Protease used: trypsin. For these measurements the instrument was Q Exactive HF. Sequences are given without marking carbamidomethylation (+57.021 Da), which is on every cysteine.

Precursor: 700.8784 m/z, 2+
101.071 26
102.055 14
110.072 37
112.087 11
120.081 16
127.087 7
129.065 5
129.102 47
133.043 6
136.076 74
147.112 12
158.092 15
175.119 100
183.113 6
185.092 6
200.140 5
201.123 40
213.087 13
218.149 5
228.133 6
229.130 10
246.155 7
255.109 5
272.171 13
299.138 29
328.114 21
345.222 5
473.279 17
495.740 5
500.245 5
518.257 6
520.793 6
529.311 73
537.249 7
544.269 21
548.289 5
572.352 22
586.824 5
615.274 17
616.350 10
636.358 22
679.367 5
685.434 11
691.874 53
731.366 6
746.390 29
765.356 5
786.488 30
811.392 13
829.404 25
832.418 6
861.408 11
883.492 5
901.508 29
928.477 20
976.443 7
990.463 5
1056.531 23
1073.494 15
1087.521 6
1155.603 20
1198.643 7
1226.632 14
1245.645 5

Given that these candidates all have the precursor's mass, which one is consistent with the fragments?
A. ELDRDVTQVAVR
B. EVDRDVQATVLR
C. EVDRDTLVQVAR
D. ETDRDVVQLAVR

Choice C, EVDRDTLVQVAR.

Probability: 0.99
Peak assignments:
101.071 → Q immonium
102.055 → a1
112.087 → R-NH3 immonium
158.092 → y1-NH3
175.119 → y1
200.140 → int. VQ-CO
201.123 → a2
228.133 → int. VQ
229.130 → y2-NH3
246.155 → y2
345.222 → y3
473.279 → y4
500.245 → b4
520.793 → y9-NH3++
529.311 → y9++
572.352 → y5
586.824 → y10++
615.274 → b5
636.358 → y11++
685.434 → y6
691.874 → precursor-H2O++
786.488 → y7
811.392 → b7-H2O
829.404 → b7
883.492 → y8-H2O
901.508 → y8
928.477 → b8
1056.531 → b9
1155.603 → b10
1198.643 → a11
1226.632 → b11